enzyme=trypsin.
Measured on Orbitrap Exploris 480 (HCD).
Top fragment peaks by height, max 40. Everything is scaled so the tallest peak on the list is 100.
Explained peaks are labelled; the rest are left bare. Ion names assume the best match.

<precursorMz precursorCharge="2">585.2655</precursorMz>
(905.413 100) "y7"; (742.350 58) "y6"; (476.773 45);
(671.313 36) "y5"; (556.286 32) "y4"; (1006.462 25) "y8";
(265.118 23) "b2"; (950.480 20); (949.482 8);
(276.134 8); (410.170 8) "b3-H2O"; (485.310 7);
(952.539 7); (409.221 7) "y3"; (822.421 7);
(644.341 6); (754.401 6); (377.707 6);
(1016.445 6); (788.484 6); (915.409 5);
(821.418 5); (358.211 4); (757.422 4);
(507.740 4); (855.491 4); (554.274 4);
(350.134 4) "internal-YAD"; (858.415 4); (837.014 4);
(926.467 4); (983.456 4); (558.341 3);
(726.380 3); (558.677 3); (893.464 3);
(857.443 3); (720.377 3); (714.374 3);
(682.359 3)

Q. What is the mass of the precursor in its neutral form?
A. Subtract 1.00728 from the m/z and multiply the result by 2: 1168.516 Da.

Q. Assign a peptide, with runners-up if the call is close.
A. YTYADFYAR (99%)

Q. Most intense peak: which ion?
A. m/z 905.413 = y7; the last 7 residues (YADFYAR), charge 1+.

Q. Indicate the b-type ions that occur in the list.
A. b2.